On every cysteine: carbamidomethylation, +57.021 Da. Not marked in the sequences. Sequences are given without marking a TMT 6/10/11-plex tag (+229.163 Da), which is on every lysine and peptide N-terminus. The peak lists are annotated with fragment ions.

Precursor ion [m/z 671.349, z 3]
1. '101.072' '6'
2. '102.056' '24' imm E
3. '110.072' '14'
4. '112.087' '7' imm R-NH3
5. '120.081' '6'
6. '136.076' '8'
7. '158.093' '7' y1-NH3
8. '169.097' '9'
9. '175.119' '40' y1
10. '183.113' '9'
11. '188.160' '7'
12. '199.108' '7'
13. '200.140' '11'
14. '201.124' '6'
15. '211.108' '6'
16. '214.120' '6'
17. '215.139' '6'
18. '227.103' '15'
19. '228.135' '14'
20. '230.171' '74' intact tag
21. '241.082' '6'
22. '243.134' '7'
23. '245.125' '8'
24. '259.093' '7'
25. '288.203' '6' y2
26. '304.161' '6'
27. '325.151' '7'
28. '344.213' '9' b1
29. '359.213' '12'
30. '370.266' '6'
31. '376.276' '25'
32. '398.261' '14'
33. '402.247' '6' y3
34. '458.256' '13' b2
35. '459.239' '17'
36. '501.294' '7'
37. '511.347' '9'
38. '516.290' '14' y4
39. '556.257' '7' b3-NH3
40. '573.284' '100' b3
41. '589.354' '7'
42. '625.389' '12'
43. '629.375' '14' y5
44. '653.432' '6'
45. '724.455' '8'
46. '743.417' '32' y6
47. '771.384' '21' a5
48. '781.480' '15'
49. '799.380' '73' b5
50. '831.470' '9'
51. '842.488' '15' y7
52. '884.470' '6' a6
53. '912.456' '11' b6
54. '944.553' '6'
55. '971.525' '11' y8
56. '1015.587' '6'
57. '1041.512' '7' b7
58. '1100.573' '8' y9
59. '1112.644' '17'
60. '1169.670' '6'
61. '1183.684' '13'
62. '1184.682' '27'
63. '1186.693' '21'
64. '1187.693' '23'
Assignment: NNDPELEEVNLNNIR 99%
Modified residues: only the fixed ones | Elemental formula: C81[13C]4H139N24[15N]O31 | Monoisotopic mass: 2011.0173 Da | Bond coverage: 13 of 14 | From protein: Tropomodulin-1 (Tmod1, P49813) | Position in protein: 192-206 | Precursor neutral mass: 2011.025 Da | Order not shown by the fragments: P4-E5

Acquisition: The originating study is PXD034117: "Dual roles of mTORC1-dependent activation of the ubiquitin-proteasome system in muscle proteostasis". Taxonomy: Mus musculus. Sample conditions: material: skeletal muscle. Proteins were proteolysed with trypsin. Data were collected on Q Exactive HF.